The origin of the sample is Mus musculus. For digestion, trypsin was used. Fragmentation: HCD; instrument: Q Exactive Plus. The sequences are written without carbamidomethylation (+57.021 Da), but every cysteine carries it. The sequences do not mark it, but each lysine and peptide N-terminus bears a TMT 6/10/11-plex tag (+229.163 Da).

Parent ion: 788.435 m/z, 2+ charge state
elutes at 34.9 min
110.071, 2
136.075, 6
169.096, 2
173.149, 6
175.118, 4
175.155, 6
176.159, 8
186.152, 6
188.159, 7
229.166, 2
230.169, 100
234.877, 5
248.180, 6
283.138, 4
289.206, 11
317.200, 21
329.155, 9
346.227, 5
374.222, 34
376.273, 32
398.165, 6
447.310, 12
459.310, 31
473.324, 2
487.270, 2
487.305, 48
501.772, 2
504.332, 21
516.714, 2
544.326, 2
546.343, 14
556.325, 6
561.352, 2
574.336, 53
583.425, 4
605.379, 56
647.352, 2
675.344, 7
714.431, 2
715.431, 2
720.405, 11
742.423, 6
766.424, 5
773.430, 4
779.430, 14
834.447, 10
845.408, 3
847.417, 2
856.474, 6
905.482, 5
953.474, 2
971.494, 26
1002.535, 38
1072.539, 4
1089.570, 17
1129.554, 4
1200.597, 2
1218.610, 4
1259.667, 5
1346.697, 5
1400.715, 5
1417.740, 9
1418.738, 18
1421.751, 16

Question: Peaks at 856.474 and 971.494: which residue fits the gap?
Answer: Spacing 115.020 -> aspartate (D), residue mass 115.027.

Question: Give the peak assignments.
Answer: whole tag (230.169), y4 (605.379), b4 (574.336), b3 (487.305), y8 (1002.535), b2 (374.222), y1 (376.273), a3 (459.310), b8 (971.494), y3 (504.332), b1 (317.200), y9 (1089.570), p-H2O²⁺ (779.430), a4 (546.343), y2 (447.310), y5 (720.405), a1 (289.206), y6 (834.447), b7 (856.474), internal PAND (398.165), b4-H2O (556.325), b6 (742.423), a2 (346.227), y11 (1259.667), y7 (905.482), b10 (1129.554), b9 (1072.539), internal PAN (283.138), y8²⁺ (501.772), internal PA (169.096), a6 (714.431), b8-H2O (953.474), b11 (1200.597)

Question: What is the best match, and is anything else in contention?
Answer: SGLSPANDTGAK, 0.99